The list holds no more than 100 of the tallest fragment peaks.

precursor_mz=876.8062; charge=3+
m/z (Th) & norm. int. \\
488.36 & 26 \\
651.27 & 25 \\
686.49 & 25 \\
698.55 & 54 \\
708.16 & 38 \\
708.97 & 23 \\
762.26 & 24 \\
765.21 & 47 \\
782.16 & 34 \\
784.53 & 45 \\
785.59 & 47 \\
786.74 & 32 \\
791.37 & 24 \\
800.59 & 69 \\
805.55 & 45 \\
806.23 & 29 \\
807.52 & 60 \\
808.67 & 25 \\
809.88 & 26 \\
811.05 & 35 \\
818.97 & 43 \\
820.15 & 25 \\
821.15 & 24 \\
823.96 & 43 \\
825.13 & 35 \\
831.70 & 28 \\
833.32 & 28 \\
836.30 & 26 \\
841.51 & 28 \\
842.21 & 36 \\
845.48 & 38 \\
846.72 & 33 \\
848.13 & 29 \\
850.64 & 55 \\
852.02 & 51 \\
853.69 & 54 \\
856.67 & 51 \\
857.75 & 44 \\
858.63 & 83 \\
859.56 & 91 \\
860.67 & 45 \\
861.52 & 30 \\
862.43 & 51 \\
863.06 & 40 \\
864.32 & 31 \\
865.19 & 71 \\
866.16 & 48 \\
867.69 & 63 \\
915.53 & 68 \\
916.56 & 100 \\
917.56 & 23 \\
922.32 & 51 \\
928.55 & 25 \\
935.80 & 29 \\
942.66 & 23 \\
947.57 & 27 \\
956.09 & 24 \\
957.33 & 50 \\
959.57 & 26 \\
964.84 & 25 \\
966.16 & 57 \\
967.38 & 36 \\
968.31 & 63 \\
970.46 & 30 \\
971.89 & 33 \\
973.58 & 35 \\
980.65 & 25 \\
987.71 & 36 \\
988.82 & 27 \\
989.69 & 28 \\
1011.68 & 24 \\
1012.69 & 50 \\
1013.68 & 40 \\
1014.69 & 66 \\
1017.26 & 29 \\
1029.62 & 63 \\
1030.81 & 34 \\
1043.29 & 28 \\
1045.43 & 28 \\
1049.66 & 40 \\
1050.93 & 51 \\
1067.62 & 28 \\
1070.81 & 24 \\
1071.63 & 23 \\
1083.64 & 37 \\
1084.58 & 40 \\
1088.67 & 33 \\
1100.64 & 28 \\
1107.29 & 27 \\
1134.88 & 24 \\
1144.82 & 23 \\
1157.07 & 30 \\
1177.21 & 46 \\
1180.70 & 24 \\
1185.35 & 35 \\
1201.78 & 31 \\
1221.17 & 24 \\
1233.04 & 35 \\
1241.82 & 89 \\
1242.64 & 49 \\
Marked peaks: 488.36: y4; 651.27: b12^2+; 698.55: y6 or b7; 765.21: b14^2+; 800.59: b15^2+; 836.30: y15^2+; 841.51: y7-NH3; 845.48: b8; 858.63: y7; 915.53: y8; 966.16: y17^2+ or b18^2+; 1011.68: y9-H2O; 1014.69: b19^2+; 1029.62: y9; 1030.81: y9 M+1; 1100.64: y10; 1185.35: b22^2+; 1201.78: b11; 1241.82: b23^2+
Candidate: VADVVVDFLKDVDLANGC(cam)PIDIIK 99%
Modified residues: carbamidomethylation on C18; Molecular formula: C118H194N28O37S; Calculated mass: 2627.3880 Da; Mass error: +3.3 ppm; Bond coverage: 12 of 23; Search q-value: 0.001; Measured neutral mass: 2627.397 Da; Order not fixed by the main ion series: V1-F8, K10-D11, D13-L14, C18-P19, D21-I22

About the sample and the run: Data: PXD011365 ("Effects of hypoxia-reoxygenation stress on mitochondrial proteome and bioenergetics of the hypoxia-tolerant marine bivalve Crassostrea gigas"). Species sampled: Magallana gigas. Sample details: material: gill mitochondria; extract: phosphoprotein-enriched mitochondrial proteins. Peptides were produced with trypsin as the protease. Fragmentation technique: CID. Low-resolution MS/MS; allow 0.5 m/z on fragment masses.